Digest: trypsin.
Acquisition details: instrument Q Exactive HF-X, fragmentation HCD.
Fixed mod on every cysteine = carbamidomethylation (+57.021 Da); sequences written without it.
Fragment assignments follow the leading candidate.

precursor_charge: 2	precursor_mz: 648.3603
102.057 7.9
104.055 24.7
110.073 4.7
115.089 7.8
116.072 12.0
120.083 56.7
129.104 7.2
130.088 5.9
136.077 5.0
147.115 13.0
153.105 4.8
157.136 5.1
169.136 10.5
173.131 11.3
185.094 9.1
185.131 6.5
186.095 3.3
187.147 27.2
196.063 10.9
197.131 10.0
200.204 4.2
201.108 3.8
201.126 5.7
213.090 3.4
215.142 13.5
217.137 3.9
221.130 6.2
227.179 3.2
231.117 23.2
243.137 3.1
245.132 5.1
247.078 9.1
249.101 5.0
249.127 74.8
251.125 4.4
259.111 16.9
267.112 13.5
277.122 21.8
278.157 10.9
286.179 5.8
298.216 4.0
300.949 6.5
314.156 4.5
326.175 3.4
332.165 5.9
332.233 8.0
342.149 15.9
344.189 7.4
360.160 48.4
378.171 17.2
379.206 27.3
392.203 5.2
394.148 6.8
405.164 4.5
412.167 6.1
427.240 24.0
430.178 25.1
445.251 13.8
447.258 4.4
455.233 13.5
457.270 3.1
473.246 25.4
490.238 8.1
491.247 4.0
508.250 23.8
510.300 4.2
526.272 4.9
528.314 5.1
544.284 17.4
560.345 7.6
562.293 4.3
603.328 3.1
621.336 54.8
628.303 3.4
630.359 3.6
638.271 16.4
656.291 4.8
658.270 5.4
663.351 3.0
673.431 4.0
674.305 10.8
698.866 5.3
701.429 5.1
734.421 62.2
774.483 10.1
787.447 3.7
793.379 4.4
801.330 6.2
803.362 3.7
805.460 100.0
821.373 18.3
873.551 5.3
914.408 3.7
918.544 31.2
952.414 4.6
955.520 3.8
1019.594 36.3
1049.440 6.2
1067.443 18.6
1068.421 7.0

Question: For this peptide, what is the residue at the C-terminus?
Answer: Lysine, written K.

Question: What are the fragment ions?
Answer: y1 +K (147.115) | y2 +M (278.157) | y3 +T (379.206) | y4 +E (508.250) | y5 +L (621.336) | y6 +I (734.421) | y7 +A (805.460) | y8 +L (918.544) | y9 +T (1019.594) | y9++ (510.300) | b2 +EF (277.122) | b3 +T (378.171) | b5 +LA (562.293) | y1-H2O (129.104) | y1-NH3 (130.088) | y4-H2O (490.238) | y5-H2O (603.328) | y7-H2O (787.447) | b2-H2O (259.111) | b3-H2O (360.160) | b4-H2O (473.246) | b5-H2O (544.284) | a1 (102.057) | a2 (249.127) | LA-CO internal (157.136) | LA internal (185.131) | TL-CO internal (187.147) | TL-H2O internal (197.131) | TL internal (215.142) | IL internal (227.179) | LE internal (243.137) | TLA internal (286.179) | LAI internal (298.216) | ILET internal (457.270) | Imm-M (104.055) | Imm-F (120.083)

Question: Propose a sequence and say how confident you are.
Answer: EFTLAILETMK - 99%

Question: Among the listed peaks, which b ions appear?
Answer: b2, b3 and b5.